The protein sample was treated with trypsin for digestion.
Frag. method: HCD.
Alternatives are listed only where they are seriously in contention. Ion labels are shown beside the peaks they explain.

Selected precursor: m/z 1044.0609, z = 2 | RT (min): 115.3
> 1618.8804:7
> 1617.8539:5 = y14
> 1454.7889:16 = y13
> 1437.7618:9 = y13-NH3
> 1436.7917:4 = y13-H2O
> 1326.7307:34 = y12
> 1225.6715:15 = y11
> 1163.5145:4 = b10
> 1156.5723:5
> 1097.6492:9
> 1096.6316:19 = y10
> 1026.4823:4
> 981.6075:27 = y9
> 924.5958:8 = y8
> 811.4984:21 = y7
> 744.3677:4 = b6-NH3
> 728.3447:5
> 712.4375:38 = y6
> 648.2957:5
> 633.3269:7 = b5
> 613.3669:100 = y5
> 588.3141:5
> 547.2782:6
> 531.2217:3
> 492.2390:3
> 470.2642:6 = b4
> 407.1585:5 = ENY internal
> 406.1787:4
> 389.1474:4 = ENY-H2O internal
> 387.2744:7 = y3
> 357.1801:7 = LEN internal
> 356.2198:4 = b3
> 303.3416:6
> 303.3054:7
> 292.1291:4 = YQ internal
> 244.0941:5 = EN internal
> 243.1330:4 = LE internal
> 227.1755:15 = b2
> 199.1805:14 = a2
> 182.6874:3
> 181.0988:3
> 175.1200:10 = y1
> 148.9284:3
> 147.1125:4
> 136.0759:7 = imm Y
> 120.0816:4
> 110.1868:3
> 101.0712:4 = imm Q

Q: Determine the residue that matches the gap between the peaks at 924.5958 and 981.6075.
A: Subtraction gives 57.0117, which matches the residue mass of glycine (G) (57.0215).

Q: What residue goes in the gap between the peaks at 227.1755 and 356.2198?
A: The interval measures 129.0443 and matches glutamate (E), residue mass 129.0426.

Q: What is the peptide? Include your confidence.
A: ILENYQTEDGLVVPEVLR [0.99]

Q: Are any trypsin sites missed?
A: No missed cleavages.

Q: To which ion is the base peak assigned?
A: m/z 613.3669 is due to y5, that is, the last 5 residues (PEVLR), charge 1+.